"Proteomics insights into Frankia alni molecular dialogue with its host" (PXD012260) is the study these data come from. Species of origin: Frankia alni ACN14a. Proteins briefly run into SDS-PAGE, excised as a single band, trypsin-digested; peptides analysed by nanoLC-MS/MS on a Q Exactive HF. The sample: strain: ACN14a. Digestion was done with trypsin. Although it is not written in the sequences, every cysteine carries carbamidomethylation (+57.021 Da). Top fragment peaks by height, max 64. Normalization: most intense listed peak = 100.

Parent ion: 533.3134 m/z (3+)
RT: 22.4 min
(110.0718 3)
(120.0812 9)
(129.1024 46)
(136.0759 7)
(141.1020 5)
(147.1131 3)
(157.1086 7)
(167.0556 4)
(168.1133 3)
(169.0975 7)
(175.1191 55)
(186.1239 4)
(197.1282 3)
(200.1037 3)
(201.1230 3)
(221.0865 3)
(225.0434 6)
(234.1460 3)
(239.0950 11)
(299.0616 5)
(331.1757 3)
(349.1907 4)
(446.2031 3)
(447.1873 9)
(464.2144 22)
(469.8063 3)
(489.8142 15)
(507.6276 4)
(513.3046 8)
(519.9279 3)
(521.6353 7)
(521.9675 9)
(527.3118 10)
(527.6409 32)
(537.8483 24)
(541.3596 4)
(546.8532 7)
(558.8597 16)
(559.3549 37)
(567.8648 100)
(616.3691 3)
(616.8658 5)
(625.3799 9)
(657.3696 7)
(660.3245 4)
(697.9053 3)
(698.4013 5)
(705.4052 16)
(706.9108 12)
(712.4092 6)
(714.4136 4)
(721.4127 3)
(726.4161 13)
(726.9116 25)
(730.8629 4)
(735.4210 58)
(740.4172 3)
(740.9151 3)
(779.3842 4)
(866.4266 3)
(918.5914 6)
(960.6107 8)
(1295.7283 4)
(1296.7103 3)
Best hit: KGYDPVLGARPLRR
Probability: 99%
Molecular formula: C71H120N24O18
Calculated mass: 1596.9212 Da
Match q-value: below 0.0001
Protein: ATP-dependent protease, Hsp 100, part of multi-chaperone system with DnaK, DnaJ, and GrpE (clpB, Q0RB85)
Location: 759-772
Protein's organism: Frankia alni
Precursor neutral mass: 1596.918 Da
Labelled peaks: 567.8648: y10^2+, 735.4210: y13^2+, 175.1191: y1, 559.3549: y10-17^2+, 527.6409: precursor-17^3+, 726.9116: y13-17^2+, 464.2144: b4, 726.4161: y13-18^2+, 706.9108: y12^2+, 527.3118: precursor-18^3+, 625.3799: y11^2+, 447.1873: b4-17, 169.0975: b2-17, 136.0759: imm. Y, 157.1086: y1-18, 712.4092: b13^2+, 698.4013: y12-17^2+, 616.8658: y11-17^2+, 186.1239: b2, 541.3596: y4, 349.1907: b3, 197.1282: internal-PV, 616.3691: y11-18^2+, 697.9053: y12-18^2+, 446.2031: b4-18, 168.1133: b2-18, 331.1757: b3-18, 469.8063: y8^2+